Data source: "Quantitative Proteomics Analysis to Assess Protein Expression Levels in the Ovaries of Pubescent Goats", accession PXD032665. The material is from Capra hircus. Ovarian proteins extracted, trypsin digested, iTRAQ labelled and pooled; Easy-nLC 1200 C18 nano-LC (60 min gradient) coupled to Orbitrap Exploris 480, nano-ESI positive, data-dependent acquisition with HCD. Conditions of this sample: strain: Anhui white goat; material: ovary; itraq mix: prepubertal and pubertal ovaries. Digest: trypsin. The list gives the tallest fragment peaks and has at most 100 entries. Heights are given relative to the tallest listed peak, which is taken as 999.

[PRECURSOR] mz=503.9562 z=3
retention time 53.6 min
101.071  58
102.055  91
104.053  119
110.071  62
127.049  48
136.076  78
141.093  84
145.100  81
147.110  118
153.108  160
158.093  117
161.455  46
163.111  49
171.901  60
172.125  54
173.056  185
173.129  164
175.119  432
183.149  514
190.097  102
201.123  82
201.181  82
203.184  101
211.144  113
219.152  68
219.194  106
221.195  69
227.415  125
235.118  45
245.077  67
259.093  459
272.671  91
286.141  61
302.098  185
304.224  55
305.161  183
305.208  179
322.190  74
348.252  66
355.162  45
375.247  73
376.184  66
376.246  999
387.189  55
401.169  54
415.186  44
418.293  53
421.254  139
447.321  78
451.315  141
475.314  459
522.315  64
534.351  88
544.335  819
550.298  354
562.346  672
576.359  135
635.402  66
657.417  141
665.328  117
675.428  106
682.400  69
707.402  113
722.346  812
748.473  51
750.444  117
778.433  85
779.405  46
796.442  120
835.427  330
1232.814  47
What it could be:
#1 (+304.21)-AVSILGDEVFR, secure, 99%
PTMs: an iTRAQ 8-plex tag on the N-terminus | Elemental formula: C61[13C]7H112N17[15N]O20 | Theoretical neutral mass: 1508.8505 Da | Organism: Capra hircus | Neutral mass: 1508.847 Da
Annotation: 102.06 -> E immonium, 158.09 -> y1-NH3, 173.06 -> int GD, 173.13 -> int SI-CO, 175.12 -> y1, 201.12 -> int SI, 245.08 -> int DE, 286.14 -> int LGD, 302.10 -> int GDE, 305.16 -> y2-NH3, 322.19 -> y2, 348.25 -> a1, 376.18 -> int EVF, 376.25 -> b1, 421.25 -> y3, 447.32 -> a2, 475.31 -> b2, 534.35 -> a3, 544.34 -> b3-H2O, 550.30 -> y4, 562.35 -> b3, 657.42 -> b4-H2O, 665.33 -> y5, 675.43 -> b4, 722.35 -> y6, 835.43 -> y7